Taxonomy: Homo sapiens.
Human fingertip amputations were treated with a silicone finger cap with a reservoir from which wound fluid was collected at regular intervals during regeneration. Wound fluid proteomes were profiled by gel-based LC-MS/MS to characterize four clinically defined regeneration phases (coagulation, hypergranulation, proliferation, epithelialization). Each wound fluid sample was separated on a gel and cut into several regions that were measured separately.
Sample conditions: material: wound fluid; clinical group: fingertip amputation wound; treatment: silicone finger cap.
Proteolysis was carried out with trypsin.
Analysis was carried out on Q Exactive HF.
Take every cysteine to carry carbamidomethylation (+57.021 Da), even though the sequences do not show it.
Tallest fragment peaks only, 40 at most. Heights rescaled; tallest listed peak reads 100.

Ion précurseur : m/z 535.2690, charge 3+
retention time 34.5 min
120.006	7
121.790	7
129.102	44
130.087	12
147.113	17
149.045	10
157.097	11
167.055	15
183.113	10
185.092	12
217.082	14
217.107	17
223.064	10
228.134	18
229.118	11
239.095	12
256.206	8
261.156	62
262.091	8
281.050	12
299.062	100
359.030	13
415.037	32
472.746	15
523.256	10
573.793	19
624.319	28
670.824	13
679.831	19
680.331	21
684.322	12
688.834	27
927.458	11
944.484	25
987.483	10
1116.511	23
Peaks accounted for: nothing assigned
Ranked matches: unknown
Measured neutral mass: 1602.785 Da